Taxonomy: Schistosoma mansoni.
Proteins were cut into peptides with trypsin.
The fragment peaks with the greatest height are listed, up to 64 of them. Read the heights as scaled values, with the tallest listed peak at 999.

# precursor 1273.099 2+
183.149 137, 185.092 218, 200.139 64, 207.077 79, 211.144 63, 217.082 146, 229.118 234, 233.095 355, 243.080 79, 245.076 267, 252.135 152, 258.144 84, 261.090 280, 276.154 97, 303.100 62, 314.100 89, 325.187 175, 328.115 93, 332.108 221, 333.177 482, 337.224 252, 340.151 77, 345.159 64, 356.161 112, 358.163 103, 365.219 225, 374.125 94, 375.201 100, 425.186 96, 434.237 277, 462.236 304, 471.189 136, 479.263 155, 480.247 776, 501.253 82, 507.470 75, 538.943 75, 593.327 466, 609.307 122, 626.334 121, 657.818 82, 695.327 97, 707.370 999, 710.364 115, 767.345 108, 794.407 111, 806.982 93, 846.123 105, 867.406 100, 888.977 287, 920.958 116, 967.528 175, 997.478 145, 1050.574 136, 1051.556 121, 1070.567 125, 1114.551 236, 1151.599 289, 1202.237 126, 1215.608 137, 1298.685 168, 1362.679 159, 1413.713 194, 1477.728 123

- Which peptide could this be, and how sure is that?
  EMLDESPGPLNFTM[Oxidation]FINLFGEK
Estimated confidence: confident

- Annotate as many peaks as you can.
  183.149: int. PL-CO, 185.092: int. SP, 211.144: int. PL, 217.082: int. ES, 229.118: int. LD, 233.095: a2, 243.080: b2-H2O, 245.076: int. DE, 252.135: int. PGP, 258.144: y2-H2O, 261.090: b2, 276.154: y2, 314.100: int. DES-H2O, 325.187: int. PLN, 332.108: int. DES, 333.177: y3, 340.151: int. LDE-H2O, 356.161: b3-H2O, 358.163: int. LDE, 365.219: int. PGPL, 375.201: int. LNF, 462.236: y4-H2O, 471.189: b4-H2O, 479.263: int. PGPLN, 480.247: y4, 593.327: y5, 707.370: y6, 920.958: y16²⁺, 967.528: y8, 1114.551: y9, 1215.608: y10, 1362.679: y11

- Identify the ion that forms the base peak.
  At m/z 707.370: y6, corresponding to the last 6 residues (NLFGEK), charge 1+.

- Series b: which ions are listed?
  b2.

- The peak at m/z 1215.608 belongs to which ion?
  m/z: 1215.608 | Ion: y10 | Description: the last 10 residues (TMFINLFGEK), charge 1+

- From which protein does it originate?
  Myosin regulatory light chain, putative (G4LUD9), residues 103 to 124.